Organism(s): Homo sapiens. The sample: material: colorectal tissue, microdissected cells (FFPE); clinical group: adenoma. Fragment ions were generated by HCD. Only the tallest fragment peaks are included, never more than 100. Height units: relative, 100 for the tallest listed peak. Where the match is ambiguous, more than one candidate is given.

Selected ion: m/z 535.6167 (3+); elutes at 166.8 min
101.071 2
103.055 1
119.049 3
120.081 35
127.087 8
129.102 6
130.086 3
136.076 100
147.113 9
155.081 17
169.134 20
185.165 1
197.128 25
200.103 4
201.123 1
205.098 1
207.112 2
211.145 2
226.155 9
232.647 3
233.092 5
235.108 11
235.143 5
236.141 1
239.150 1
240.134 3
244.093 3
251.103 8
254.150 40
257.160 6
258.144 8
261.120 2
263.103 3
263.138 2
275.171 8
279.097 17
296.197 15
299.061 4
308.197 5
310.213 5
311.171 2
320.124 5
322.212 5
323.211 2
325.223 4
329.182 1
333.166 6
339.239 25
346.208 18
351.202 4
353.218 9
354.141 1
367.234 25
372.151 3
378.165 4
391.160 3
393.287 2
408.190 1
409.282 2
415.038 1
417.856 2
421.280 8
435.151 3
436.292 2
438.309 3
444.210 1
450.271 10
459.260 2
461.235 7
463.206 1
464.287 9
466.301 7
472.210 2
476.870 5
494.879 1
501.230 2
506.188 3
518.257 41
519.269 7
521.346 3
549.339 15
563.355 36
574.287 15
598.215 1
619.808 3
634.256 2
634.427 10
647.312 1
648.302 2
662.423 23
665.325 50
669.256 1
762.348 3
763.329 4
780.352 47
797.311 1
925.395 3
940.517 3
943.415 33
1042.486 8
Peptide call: GPVIPVVYDFGDAQK
Confidence: almost certain
Also possible: n/a
Chemical formula: C75H113N17O22 | Theoretical neutral mass: 1603.8246 Da | Bonds covered: 13 of 14 | Measured neutral mass: 1603.828 Da | Residues the ladder does not order: G1-P2
Explained peaks: immonium Y at 136.076 | y6 at 665.325 | y7 at 780.352 | y5 at 518.257 | b3 at 254.150 | b6 at 563.355 | immonium F at 120.081 | y8 at 943.415 | b4 at 367.234 | a4 at 339.239 | PV internal at 197.128 | b7 at 662.423 | PV-CO internal at 169.134 | y3 at 346.208 | YD internal at 279.097 | b2 at 155.081 | PVV internal at 296.197 | PVVYD internal at 574.287 | DF-CO internal at 235.108 | a7 at 634.427 | a3 at 226.155 | y1 at 147.113 | b5 at 464.287 | a2 at 127.087 | y2-NH3 at 258.144 | YD-CO internal at 251.103 | y9 at 1042.486 | y2 at 275.171 | y4 at 461.235 | y2-H2O at 257.160 | y1-H2O at 129.102 | y6²⁺ at 333.166 | PVI internal at 310.213 | VY-CO internal at 235.143 | DFG internal at 320.124 | VYD internal at 378.165 | y7-NH3 at 763.329 | AQ internal at 200.103 | y1-NH3 at 130.086 | FGDA internal at 391.160 | DF internal at 263.103 | GDA internal at 244.093 | DFGD internal at 435.151 | y11²⁺ at 619.808 | b9 at 940.517 | y7-H2O at 762.348 | GDAQ internal at 372.151 | y8²⁺ at 472.210 | y6-NH3 at 648.302 | y5-NH3 at 501.230 | PVVY internal at 459.260 | VY internal at 263.138 | IP internal at 211.145 | a5 at 436.292 | immonium Q at 101.071 | VIPV internal at 409.282 | FG internal at 205.098 | y3-NH3 at 329.182 | y8-H2O²⁺ at 463.206 | y6-H2O at 647.312 | b3-H2O at 236.141 | y4-NH3 at 444.210